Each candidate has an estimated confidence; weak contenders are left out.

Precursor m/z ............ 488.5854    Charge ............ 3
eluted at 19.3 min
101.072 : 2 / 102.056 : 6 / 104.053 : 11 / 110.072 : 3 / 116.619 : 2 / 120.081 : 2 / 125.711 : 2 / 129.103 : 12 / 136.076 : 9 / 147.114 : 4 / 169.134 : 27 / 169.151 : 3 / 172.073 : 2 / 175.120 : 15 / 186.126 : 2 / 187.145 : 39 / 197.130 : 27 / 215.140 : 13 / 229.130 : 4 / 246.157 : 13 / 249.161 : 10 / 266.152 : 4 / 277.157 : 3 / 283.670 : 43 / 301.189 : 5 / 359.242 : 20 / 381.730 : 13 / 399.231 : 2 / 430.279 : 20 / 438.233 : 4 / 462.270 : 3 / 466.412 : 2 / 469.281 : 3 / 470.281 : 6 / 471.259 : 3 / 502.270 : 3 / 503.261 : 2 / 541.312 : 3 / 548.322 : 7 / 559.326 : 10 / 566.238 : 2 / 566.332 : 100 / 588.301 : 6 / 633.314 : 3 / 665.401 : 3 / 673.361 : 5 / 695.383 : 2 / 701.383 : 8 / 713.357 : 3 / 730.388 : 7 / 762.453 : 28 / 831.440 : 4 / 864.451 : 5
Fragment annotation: 175.12: y1 +R, 246.16: y2 +A, 359.24: y3 +I, 430.28: y4 +A, 559.33: y5 +E, 673.36: y6 +N, 730.39: y7 +G, 831.44: y8 +T, 502.27: b4, 633.31: b5 +M, 229.13: y2-NH3, 541.31: y5-H2O, 713.36: y7-NH3, 102.06: immonium E, 104.05: immonium M
What it could be:
#1 MKELMTGNEAIAR, 0.99
Chemical formula: C60H106N18O20S2
Explained intensity: 24%
Likely also present: TLPVPPAPGK (2+), giving 147.11: y1, 215.14: b2, 301.19: y3, 469.28: y5, 566.33: y6, 665.40: y7, 762.45: y8

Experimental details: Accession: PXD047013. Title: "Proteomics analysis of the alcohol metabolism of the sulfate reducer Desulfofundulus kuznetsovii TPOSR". Sample species: Desulfofundulus sp. TPOSR. Sample details: strain: TPOSR (DSM 110707); genome: GCF_011393055.1; material: cells; treatment: lactate (20 mM) as electron donor; time: mid-exponential phase. Enzyme: trypsin. Setup: Orbitrap Exploris 480, HCD.